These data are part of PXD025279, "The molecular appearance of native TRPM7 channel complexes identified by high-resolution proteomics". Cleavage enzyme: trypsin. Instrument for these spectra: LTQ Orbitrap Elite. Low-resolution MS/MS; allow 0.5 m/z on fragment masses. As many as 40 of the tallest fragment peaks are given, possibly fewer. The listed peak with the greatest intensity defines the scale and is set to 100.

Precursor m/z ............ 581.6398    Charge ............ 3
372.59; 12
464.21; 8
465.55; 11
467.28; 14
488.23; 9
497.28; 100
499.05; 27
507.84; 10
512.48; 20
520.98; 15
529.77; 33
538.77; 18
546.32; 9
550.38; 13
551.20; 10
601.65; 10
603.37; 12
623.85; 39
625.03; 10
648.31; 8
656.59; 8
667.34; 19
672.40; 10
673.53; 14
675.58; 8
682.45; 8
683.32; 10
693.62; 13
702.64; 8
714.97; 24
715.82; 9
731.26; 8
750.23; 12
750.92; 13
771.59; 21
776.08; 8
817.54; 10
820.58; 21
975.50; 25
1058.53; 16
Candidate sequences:
1) S[Formyl]SGPTSLFAVTVAPPGAR	doubtful
2) SS[Formyl]GPTSLFAVTVAPPGAR	doubtful
3) SSGPTS[Formyl]LFAVTVAPPGAR	doubtful
4) SSGPT[Formyl]SLFAVTVAPPGAR	doubtful
The doubt is over which residue is modified.
Neutral mass: 1741.898 Da
Fragment annotation under the best match: [(488.23, "b10^2+"), (497.28, "y5"), (529.77, "b11-H2O^2+"), (538.77, "b11^2+"), (550.38, "y6-H2O"), (623.85, "b13^2+"), (667.34, "y7"), (672.40, "b14^2+"), (776.08, "b17-H2O^2+"), (975.50, "b10"), (1058.53, "b11-H2O")]